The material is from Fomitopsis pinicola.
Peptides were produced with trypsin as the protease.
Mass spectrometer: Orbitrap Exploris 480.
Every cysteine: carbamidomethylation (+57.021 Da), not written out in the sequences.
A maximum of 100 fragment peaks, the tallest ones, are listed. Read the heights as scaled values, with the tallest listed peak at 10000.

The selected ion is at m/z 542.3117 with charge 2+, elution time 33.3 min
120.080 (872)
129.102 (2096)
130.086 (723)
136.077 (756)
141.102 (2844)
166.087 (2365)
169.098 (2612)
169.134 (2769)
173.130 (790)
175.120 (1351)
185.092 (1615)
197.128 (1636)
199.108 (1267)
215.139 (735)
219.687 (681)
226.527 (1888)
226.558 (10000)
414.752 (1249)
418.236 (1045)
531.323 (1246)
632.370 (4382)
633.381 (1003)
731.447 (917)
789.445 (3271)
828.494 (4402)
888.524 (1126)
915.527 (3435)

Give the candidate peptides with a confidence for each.
APSPVTIAATR (0.99)

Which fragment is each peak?
141.102 → a2
169.098 → b2
169.134 → internal PV-CO
175.120 → y1
185.092 → internal PS
197.128 → internal PV
215.139 → internal TI
414.752 → y8++
418.236 → y4
531.323 → y5
632.370 → y6
731.447 → y7
828.494 → y8
915.527 → y9